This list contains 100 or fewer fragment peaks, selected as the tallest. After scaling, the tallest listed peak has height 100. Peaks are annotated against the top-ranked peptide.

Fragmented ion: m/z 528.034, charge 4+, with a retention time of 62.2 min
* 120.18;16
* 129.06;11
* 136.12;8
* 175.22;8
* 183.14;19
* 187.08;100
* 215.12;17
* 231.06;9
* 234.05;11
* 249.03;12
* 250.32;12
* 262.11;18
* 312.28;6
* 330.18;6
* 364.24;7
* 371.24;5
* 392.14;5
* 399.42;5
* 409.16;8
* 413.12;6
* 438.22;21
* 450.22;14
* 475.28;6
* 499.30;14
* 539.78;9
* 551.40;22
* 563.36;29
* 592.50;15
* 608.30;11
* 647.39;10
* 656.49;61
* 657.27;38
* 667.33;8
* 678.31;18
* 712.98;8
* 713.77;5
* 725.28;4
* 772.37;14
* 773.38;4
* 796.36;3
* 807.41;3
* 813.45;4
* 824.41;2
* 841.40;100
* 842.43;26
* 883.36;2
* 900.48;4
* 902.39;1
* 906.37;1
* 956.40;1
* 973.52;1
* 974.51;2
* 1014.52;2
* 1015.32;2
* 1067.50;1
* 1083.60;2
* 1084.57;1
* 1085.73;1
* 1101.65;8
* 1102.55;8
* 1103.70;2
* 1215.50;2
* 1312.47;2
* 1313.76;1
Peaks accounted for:
  499.30 y4
  250.32 y4++
  772.37 y7
  900.48 y8
  1014.52 y9
  1101.65 y10
  551.40 y10++
  608.30 y11++
  656.49 y12++
  438.22 y12+++
  712.98 y13++
  129.06 y1-H2O
  883.36 y8-NH3
  647.39 y12-H2O++
  667.33 b5-H2O
  249.03 a2
  120.18 immonium F
  773.38 y7 isotope
  1015.32 y9 isotope
Assignment: EFFNFLPLSNKDSAPVRK
Estimated confidence: secure, 99%
Chemical formula: C98H149N25O27; Calculated monoisotopic mass: 2108.1055 Da; Explained intensity: 31%; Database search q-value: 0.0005; Protein's organism: Xenopus laevis; Neutral mass: 2108.107 Da

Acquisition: The specimen is from Xenopus laevis. Sample details: material: egg extract; extract: biotinylated H3.3 N-terminal tail peptide pull-down, streptavidin beads. Digestion protease: trypsin. Peptides were fragmented with HCD and the spectra were recorded on Orbitrap Fusion. Expect fragment mass errors of up to 0.5 m/z.